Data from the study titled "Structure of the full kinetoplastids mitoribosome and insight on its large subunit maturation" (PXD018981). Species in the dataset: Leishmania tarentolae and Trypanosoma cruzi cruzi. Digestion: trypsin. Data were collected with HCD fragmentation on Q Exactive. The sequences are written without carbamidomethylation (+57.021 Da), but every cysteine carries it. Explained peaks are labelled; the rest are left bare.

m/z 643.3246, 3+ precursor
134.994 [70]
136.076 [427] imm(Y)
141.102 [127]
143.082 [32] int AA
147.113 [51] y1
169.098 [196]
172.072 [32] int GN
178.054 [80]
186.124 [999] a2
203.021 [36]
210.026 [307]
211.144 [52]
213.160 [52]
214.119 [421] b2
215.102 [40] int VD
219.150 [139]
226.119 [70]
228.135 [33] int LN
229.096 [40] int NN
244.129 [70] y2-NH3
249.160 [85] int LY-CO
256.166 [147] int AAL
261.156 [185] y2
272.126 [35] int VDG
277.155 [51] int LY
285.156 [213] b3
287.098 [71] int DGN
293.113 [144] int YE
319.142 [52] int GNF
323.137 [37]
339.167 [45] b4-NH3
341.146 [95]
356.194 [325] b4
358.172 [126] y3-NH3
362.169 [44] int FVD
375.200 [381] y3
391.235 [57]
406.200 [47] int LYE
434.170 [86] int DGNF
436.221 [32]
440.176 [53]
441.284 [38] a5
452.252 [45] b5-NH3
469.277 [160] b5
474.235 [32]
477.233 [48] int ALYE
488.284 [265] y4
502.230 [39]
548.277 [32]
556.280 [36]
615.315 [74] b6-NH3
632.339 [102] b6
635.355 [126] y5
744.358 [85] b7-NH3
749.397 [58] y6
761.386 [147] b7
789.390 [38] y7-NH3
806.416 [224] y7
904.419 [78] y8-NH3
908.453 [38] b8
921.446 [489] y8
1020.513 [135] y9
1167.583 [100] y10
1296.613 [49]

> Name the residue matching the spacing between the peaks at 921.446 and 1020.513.
The peaks are 99.067 apart, matching valine (V) with residue mass 99.068.

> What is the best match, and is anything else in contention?
1. NVAALYEFVDGNFLNNK (0.99)

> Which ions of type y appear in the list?
y1, y2, y3, y4, y5, y6, y7, y8, y9 and y10.

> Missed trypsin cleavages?
No missed cleavages.

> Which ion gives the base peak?
Peak m/z 186.124 -> a2: the first 2 residues (NV), charge 1+, minus CO.

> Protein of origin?
Large ribosomal subunit protein uL29m (LtaPh_0402500, A0A640K7U3, Leishmania tarentolae), residues 9 to 25.